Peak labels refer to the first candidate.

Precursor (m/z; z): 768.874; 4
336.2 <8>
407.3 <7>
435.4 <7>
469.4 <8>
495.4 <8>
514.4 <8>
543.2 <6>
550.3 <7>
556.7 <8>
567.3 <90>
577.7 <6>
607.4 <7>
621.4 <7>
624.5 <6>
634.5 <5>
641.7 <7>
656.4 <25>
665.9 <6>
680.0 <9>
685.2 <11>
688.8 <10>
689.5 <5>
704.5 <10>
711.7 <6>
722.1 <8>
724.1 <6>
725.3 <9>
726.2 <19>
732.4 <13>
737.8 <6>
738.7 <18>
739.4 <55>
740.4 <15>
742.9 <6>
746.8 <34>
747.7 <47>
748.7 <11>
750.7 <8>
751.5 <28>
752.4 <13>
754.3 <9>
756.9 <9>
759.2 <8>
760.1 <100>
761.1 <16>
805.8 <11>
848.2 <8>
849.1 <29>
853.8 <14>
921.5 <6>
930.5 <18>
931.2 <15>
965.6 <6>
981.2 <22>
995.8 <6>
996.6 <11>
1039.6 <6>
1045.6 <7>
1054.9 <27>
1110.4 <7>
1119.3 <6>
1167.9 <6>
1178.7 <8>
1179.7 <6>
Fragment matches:
mz,ion
1039.6,y8
577.7,y9^2+ +D
685.2,y11^2+ +TI
805.8,y13^2+ +IQ
849.1,y14^2+ +S
930.5,y15^2+ +Y
981.2,y16^2+ +T
1054.9,y17^2+ +F
1119.3,y18^2+ +E
746.8,y18^3+
853.8,y22^3+
514.4,b4
739.4,b7 +PGA
965.6,b9 +PE
607.4,b11^2+ +FT
688.8,b12^2+ +Y
732.4,b13^2+ +S
740.4,b7 isotope
Best candidate: YHNVPGAPEFTYSIQTIDQSRETYQK [99%]
Formula: C137H202N36O45 | Calculated mass: 3071.4625 Da | Bonds covered: 11 of 25 | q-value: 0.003 | Protein: NADH dehydrogenase-like protein YutJ (yutJ, O32117) | Protein's organism: Bacillus subtilis | Observed mass: 3071.467 Da

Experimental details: Taxonomy: Bacillus subtilis subsp. subtilis str. 168. The sample was digested using trypsin. The technique used to fragment the peptides was CID. Fragment tolerance: 0.5 m/z.